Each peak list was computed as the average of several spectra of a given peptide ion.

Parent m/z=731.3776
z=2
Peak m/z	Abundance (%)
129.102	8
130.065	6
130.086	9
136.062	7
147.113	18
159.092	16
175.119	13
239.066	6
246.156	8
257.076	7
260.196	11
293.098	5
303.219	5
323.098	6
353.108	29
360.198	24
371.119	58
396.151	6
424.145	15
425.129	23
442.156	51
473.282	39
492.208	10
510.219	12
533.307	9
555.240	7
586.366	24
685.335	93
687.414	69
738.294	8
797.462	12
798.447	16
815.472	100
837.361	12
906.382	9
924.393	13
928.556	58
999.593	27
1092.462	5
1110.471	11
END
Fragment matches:
mz,ion
175.119,y_1 +R
246.156,y_2 +A
360.198,y_3 +N
473.282,y_4 +I
586.366,y_5 +I
687.414,y_6 +T
815.472,y_7 +Q
928.556,y_8 +L
999.593,y_9 +A
797.462,y_7-18
798.447,y_7-17
Proposed peptide: M(ox)SNNALQTIINAR
How sure: 99%
Modified residues: oxidation on M1
Calculated mass: 1460.7406 Da
Cleavages seen: 9 of 12
From protein: Cytosine deaminase (codA, P25524)

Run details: This one is from Escherichia coli. Fragmentation method: HCD.